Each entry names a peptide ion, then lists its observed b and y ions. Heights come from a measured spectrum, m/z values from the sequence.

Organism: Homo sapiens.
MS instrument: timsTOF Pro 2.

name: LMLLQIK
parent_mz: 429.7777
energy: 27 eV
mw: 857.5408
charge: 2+
Mz: [245.132,260.197,358.216,501.340,599.359,614.424,712.443,745.464]
h: [232,202,147,369,306,1000,202,200]
ion: ["b2","y2","b3","y4","b5","y5","b6","y6"]

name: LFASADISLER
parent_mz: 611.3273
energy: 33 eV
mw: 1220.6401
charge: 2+
Mz: [261.160,304.162,332.197,490.266,504.278,605.293,617.362,732.389,803.426,890.458,961.495,1108.563]
h: [500,264,224,412,404,48,340,500,652,632,1000,312]
ion: ["b2","y2","b3","b5","y4","b6","y5","y6","y7","y8","y9","y10"]

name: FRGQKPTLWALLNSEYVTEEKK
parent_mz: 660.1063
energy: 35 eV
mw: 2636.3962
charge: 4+
Mz: [464.772,593.330,617.352,634.341,714.405,733.409,871.473,1226.590]
h: [877,615,465,529,1000,401,396,283]
ion: ["b8++","b10++","b5","y5","b6","y6","b15++","y10"]

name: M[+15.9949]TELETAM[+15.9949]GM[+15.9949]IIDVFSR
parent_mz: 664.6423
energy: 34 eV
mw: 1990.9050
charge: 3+
Mz: [491.217,508.288,623.315,736.399,849.483,872.418,996.401,996.518,1143.437,1271.612]
h: [326,618,596,736,494,708,1000,624,624,141]
ion: ["b4","y4","y5","y6","y7","y15++","b9","y8","b10","y11"]

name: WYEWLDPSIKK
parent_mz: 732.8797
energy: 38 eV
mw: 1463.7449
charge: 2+
Mz: [388.292,572.377,800.488,986.567,1115.609,1278.673]
h: [914,780,480,513,520,1000]
ion: ["y3","y5","y7","y8","y9","y10"]

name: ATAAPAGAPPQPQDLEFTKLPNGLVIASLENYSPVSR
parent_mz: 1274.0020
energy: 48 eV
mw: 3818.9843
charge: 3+
Mz: [315.166,540.278,611.315,1003.023,1273.617,1605.346]
h: [778,579,1000,585,246,521]
ion: ["b4","b7","b8","b20++","b14","y29++"]

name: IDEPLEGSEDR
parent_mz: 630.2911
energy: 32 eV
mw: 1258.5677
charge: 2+
Mz: [229.118,290.146,358.161,419.188,506.221,563.242,568.298,692.285,697.340,805.369,902.421,1031.464,1146.491]
h: [347,438,484,381,312,959,341,1000,475,641,703,625,491]
ion: ["b2","y2","b3","y3","y4","y5","b5","y6","b6","y7","y8","y9","y10"]

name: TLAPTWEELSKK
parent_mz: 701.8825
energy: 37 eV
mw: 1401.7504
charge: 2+
Mz: [215.139,286.176,362.240,475.324,604.366,670.356,733.409,799.398,919.488,928.441,1020.536,1117.589,1128.557,1188.626]
h: [498,657,793,643,610,47,526,751,286,591,413,1000,479,333]
ion: ["b2","b3","y3","y4","y5","b6","y6","b7","y7","b8","y8","y9","b10","y10"]